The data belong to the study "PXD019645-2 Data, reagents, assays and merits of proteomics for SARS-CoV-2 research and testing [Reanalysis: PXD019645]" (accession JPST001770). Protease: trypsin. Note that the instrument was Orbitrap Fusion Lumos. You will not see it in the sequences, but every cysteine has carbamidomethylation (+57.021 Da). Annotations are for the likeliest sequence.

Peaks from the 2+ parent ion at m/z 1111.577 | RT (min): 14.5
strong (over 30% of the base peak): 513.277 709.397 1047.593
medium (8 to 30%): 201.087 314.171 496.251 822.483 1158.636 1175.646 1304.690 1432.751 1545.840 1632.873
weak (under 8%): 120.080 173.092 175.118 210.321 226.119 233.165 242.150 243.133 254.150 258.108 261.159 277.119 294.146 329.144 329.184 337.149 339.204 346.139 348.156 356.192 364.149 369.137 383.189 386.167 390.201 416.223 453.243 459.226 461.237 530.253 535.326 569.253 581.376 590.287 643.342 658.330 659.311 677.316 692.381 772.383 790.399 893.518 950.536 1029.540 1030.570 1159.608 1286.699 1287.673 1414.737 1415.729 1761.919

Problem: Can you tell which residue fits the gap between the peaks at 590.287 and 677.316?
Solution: The separation is 87.029, consistent with serine (S) at residue mass 87.032.

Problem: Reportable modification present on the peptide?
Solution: No, nothing to report.

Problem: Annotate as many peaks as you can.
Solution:
y1 +R	175.118
y4 +GPS	416.223
y5 +P	513.277
y7 +PV	709.397
y8 +L	822.483
y9 +A	893.518
y10 +G	950.536
y11 +P	1047.593
y12 +Q	1175.646
y13 +E	1304.690
y14 +Q	1432.751
y15 +L	1545.840
y16 +S	1632.873
y17 +E	1761.919
b2 +AE	201.087
b3 +L	314.171
b4 +F	461.237
b5 +E	590.287
b6 +S	677.316
b7 +L	790.399
y5-NH3	496.251
y7-NH3	692.381
y11-NH3	1030.570
y12-NH3	1158.636
y13-H2O	1286.699
y13-NH3	1287.673
y14-H2O	1414.737
y14-NH3	1415.729
b6-H2O	659.311
b7-H2O	772.383
a2	173.092
internal QP	226.119
internal LF-CO	233.165
internal LQ	242.150
internal EL	243.133
internal VPG	254.150
internal QE	258.108
internal LF	261.159
internal FE	277.119
internal SLQ	329.184
internal PGAL	339.204
internal FES-H2O	346.139
internal FES	364.149
internal QEQ	386.167
internal ELF	390.201
internal PGALPV	535.326
immonium F	120.080

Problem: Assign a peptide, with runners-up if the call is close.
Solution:
- AELFESLQEQPGALPVPGPSR	0.99

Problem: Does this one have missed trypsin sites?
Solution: Count: 0.

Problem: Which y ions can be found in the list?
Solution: y1, y4, y5, y7, y8, y9, y10, y11, y12, y13, y14, y15, y16 and y17.

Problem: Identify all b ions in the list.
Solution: b2, b3, b4, b5, b6 and b7.